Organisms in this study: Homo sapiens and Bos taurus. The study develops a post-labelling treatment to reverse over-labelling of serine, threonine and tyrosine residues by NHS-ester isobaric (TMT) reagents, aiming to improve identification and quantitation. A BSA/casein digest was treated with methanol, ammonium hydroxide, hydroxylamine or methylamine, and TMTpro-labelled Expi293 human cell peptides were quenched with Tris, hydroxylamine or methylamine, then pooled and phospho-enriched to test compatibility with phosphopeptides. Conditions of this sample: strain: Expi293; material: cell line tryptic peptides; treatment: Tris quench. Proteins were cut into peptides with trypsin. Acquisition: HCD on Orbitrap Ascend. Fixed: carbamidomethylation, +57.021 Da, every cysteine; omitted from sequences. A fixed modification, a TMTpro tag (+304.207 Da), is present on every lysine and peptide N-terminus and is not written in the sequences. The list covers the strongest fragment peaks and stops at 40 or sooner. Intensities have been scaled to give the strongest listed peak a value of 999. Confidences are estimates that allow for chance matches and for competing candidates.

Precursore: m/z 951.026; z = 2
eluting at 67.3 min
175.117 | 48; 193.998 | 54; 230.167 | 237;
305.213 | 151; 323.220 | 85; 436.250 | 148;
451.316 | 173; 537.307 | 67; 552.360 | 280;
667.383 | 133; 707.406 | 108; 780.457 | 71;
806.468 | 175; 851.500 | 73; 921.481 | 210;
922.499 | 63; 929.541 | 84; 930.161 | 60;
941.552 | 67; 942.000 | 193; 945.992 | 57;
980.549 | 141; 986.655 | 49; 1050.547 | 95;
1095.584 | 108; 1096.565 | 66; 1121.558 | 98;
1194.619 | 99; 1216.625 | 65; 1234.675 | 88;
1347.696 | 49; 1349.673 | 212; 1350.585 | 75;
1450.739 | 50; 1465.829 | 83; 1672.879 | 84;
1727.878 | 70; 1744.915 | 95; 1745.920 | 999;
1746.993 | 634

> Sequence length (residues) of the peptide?
The peptide is 12 residues long.

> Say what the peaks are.
intact tag: 305.213
b1: 436.250
y1: 451.316
b2: 537.307
y2: 552.360
y3: 667.383
b4: 707.406
y4: 780.457
b5: 806.468
y5: 851.500
b6: 921.481
precursor-H2O++: 942.000
y6: 980.549
b7: 1050.547
y7: 1095.584
b8: 1121.558
y8: 1194.619
b9-H2O: 1216.625
b9: 1234.675
y10-NH3: 1347.696
b10: 1349.673
b11: 1450.739
y11: 1465.829

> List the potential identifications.
MTGLVDEAIDTK
How sure: firm
Other candidates: n/a

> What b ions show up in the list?
b1, b2, b4, b5, b6, b7, b8, b9, b10 and b11.

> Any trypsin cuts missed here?
Count: 0.

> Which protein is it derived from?
Vinculin (VCL, P18206, Homo sapiens), residues 709 to 720; it is shared, with other genes numbering 1.